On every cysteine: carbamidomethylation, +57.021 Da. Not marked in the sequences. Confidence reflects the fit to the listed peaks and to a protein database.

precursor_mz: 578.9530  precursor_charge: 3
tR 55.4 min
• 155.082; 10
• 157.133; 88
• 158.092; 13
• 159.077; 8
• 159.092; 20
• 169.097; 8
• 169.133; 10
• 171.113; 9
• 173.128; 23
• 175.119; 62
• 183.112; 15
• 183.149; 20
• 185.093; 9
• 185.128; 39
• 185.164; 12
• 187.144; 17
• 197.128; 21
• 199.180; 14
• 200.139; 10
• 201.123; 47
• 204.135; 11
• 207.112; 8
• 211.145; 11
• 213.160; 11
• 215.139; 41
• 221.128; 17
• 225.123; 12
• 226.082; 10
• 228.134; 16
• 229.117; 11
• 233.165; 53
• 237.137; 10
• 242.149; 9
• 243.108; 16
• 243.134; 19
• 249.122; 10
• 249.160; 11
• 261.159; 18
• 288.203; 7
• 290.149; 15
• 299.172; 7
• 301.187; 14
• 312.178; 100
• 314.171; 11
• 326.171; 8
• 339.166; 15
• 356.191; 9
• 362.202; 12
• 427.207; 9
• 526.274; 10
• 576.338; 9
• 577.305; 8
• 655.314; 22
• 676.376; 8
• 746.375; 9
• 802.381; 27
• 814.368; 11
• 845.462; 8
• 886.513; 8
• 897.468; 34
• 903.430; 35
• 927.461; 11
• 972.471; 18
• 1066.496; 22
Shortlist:
- ALELNQYTFEVDHR [99%]
Molecular formula: C77H115N21O25
Theoretical neutral mass: 1733.8373 Da
Error: -0.1 ppm
Cleavages seen: 10 of 13
What each peak is: 157.133 is a2, 158.092 is y1-NH3, 175.119 is y1, 185.128 is b2, 312.178 is y2, 314.171 is b3, 356.191 is internal-LNQ, 427.207 is y3, 526.274 is y4, 655.314 is y5, 802.381 is y6, 903.430 is y7, 1066.496 is y8

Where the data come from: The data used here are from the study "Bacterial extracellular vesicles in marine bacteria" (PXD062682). The sample: organism: marine metagenome; setting: surface seawater, about 6 m depth, South Pacific Ocean. Enzyme: trypsin. Mass spectrometer: Q Exactive HF. Fragmentation method: HCD.